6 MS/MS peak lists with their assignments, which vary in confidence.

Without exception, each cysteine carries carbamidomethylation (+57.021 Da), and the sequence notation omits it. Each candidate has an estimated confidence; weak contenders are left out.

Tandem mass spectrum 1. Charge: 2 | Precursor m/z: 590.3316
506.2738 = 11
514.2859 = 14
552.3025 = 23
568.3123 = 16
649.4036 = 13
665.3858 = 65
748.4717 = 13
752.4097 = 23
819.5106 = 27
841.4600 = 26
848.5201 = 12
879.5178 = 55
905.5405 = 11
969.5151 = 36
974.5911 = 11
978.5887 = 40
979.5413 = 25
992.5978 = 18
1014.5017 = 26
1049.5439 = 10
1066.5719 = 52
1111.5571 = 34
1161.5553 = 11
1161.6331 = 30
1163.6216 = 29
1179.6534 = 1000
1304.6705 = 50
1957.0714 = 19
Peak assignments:
ion	m/z
y_4	649.4036
y_5 +V	748.4717
y_6 +A	819.5106
y_7 +C	979.5413
precursor	1179.6534
Possible peptides:
1) SLCAVK(hib)FLR, probability 25%
2) LSCAVK(hib)FLR, probability 10%
Two adjacent residues could be the other way round.

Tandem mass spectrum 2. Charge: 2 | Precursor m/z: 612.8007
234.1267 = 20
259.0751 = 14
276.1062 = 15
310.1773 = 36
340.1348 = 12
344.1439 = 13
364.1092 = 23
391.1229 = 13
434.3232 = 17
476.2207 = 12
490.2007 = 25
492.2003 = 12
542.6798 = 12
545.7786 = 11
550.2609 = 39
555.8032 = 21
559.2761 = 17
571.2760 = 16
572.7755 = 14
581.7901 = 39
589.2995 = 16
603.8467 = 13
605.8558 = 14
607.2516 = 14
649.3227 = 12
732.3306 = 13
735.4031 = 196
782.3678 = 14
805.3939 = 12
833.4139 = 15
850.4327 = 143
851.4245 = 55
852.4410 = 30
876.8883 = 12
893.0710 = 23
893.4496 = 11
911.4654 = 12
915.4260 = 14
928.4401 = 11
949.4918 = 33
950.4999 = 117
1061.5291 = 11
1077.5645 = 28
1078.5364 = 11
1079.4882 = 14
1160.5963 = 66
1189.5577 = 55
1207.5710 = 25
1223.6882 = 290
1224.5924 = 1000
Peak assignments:
ion	m/z
y_2 +YK	310.1773
y_5 +PQK(lac)	735.4031
y_6 +D	850.4327
y_7 +V	949.4918
y_8 +Q	1077.5645
b_2 +M(ox)Q	276.1062
b_4 +VD	490.2007
b_7 +PQK(lac)	915.4260
y_6-NH3	833.4139
b_2-NH3	259.0751
b_7-CH4SO	851.4245
precursor	1224.5924
Possible peptides:
1) M(ox)QVDPQK(lac)YK, probability 85%

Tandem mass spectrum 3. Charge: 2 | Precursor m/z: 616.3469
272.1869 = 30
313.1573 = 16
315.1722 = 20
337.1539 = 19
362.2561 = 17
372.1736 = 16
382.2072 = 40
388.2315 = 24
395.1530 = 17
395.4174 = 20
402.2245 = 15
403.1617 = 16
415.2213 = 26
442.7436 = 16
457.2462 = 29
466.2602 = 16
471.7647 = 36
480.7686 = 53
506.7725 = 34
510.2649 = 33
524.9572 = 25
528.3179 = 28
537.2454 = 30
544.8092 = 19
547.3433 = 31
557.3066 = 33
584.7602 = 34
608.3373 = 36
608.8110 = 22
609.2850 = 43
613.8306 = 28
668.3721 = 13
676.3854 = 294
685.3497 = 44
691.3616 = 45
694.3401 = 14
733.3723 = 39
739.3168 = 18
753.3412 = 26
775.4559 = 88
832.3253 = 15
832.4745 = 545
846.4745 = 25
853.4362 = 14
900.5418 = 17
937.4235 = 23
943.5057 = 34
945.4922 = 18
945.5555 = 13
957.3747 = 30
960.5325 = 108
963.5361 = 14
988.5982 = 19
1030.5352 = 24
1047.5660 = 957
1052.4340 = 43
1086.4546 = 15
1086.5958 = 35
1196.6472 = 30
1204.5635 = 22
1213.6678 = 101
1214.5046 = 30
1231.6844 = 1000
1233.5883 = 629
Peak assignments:
ion	m/z
y_4	547.3433
y_5 +E	676.3854
y_6 +V	775.4559
y_6++	388.2315
y_7 +G	832.4745
y_8 +Q	960.5325
y_8++	480.7686
y_9 +S	1047.5660
b_7	685.3497
y_8-NH3	943.5057
y_8-H2O++	471.7647
y_9-NH3	1030.5352
b_4-H2O	382.2072
b_9-H2O	853.4362
precursor	1231.6844
Possible peptides:
1) AISQGVESVK(hib)K, probability 50%
2) AISQGVESVKK(hib), probability 40%
These differ only in where the modification sits.

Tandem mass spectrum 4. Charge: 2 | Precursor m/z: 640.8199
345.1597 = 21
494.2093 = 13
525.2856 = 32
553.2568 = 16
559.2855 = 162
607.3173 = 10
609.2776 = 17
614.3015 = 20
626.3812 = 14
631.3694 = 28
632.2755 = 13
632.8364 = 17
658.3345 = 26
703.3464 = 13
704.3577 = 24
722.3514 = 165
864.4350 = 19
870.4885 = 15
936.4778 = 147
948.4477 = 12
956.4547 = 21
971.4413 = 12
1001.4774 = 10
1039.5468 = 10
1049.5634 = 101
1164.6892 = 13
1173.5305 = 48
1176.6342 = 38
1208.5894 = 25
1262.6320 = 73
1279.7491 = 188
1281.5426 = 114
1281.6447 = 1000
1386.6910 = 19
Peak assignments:
ion	m/z
y_6	936.4778
y_7 +I	1049.5634
y_7++	525.2856
b_3 +ACI	345.1597
b_4 +K(hib)	559.2855
b_5 +Y	722.3514
b_7 +PE	948.4477
Possible peptides:
1) ACIK(hib)YPEWK, probability 90%

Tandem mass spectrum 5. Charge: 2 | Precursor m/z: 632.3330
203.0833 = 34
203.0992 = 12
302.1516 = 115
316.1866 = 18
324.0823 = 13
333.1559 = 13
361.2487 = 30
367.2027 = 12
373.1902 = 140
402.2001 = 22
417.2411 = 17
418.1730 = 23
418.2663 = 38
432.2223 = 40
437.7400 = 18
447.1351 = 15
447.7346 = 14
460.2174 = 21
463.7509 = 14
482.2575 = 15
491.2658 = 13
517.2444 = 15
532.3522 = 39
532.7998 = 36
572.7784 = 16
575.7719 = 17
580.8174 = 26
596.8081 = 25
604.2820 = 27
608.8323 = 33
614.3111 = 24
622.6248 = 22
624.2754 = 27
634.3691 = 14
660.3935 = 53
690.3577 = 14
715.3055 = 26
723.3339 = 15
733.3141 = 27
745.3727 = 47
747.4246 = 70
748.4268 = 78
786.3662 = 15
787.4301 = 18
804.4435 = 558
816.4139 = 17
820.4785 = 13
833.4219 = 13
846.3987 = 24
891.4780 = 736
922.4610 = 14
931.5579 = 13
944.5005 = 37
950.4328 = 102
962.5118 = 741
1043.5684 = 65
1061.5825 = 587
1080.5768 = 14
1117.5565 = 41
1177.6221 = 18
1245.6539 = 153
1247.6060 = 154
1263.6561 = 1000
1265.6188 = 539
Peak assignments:
ion	m/z
y_2 +K(hib)K	361.2487
y_3 +G	418.2663
y_5 +EL	660.3935
y_6 +S	747.4246
y_7 +G	804.4435
y_8 +S	891.4780
y_9 +A	962.5118
y_10 +V	1061.5825
y_11++ +M	596.8081
b_2 +AM	203.0833
b_3 +V	302.1516
b_4 +A	373.1902
b_5 +S	460.2174
b_6 +G	517.2444
b_7 +S	604.2820
b_8 +E	733.3141
b_9 +L	846.3987
b_11 +GK(hib)	1117.5565
y_7-NH3	787.4301
y_9-H2O	944.5005
y_10-H2O	1043.5684
b_8-H2O	715.3055
precursor	1263.6561
Possible peptides:
1) AMVASGSELGK(hib)K, probability 90%

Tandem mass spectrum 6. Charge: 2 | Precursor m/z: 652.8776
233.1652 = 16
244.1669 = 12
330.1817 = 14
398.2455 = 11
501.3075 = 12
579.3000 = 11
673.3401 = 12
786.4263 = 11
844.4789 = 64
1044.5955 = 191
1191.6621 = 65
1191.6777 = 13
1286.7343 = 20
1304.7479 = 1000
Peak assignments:
ion	m/z
y_2 +PK	244.1669
y_4 +EK	501.3075
y_6 +K(hib)E	844.4789
y_8 +SL	1044.5955
y_9 +F	1191.6621
b_3-H2O	330.1817
a_2	233.1652
precursor	1304.7479
Possible peptides:
1) LFSLK(hib)EEKPK, probability 85%

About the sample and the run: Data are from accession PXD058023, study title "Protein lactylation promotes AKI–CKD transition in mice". Sample species: Mus musculus. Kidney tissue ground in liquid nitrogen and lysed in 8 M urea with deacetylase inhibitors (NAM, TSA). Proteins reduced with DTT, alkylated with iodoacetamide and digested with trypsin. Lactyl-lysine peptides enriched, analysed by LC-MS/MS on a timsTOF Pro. Protease: trypsin. What were the spectra measured on? timsTOF Pro. Fragment peaks have been charge-reduced to 1+ wherever their charge could be determined.